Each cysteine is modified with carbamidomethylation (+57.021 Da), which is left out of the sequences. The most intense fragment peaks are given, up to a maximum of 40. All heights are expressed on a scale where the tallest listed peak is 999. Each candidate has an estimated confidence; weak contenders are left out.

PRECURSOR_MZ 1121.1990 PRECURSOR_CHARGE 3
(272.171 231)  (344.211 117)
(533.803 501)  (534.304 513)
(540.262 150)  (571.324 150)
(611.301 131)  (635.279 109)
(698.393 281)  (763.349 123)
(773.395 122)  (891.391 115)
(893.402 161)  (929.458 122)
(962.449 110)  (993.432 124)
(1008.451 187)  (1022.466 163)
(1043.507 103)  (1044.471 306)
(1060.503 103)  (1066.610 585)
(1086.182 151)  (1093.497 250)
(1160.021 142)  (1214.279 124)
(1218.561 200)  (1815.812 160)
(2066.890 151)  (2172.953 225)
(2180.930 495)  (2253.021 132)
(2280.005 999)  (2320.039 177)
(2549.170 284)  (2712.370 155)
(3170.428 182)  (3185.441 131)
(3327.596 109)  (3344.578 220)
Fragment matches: 272.171: y2, 698.393: y6, 1066.610: y10, 533.803: y10^2, 3170.428: b33-NH3, 534.304: y10^2 13C
ID: LAM(ox)DFGGAGAAQQGLTDSCQSGGVPTAVQNLAPR
Estimated confidence: low
Precursor neutral mass: 3360.575 Da

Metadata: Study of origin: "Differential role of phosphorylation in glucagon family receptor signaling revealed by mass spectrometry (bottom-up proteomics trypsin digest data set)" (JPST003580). Species sampled: Homo sapiens. Protease for the digest: trypsin.